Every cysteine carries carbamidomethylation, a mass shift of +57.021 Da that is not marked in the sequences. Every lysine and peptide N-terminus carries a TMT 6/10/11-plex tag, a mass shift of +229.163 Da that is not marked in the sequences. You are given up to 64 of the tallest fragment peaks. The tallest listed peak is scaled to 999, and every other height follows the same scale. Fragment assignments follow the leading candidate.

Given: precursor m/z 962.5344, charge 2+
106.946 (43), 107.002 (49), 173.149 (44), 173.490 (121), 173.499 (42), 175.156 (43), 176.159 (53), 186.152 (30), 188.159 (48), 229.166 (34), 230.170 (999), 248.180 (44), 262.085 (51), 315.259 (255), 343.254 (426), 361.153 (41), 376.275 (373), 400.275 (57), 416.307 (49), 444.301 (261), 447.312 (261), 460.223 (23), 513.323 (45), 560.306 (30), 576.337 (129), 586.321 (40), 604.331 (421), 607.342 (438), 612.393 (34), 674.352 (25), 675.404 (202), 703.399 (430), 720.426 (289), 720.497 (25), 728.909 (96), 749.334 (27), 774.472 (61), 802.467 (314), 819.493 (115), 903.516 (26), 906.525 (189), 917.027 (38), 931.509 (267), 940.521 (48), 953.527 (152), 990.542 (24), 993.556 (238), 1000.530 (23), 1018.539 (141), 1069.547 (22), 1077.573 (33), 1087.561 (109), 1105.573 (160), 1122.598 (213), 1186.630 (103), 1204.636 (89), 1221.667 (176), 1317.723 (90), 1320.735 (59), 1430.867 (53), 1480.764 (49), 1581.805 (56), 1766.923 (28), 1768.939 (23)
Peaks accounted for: y1 +K 376.275, y2 +A 447.312, y3 +C 607.342, y4 +L 720.426, y5 +V 819.493, y6 +S 906.525, y7 +S 993.556, y8 +E 1122.598, y9 +V 1221.667, y10 +V 1320.735, y11 +C 1480.764, y12 +T 1581.805, b1 +L 343.254, b2 +T 444.301, b3 +C 604.331, b4 +V 703.399, b5 +V 802.467, b6 +E 931.509, b7 +S 1018.539, b8 +S 1105.573, b9 +V 1204.636, b10 +L 1317.723, b3-H2O 586.321, b7-H2O 1000.530, b8-H2O 1087.561, b9-H2O 1186.630, a1 315.259, a2 416.307, a3 576.337, a4 675.404, a5 774.472, a6 903.516, a7 990.542, a8 1077.573, parent-H2O^2 953.527, int TC 262.085, int TCV 361.153, int TCVV 460.223, intact tag 230.170
ID: LTCVVESSVLCAK (prob. 0.99)
Modified residues: only the fixed ones; Molecular formula: C77[13C]8H148N18[15N]2O25S2; Bond coverage: 12 of 12; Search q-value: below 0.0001; Residues whose order the peaks leave open: none

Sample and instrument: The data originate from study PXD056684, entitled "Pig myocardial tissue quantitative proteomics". Derived from Sus scrofa domesticus. Conditions of this sample: strain: Large White; material: myocardial tissue. Digest: trypsin. Mass spectrometer: Orbitrap Fusion. Fragmentation method: HCD.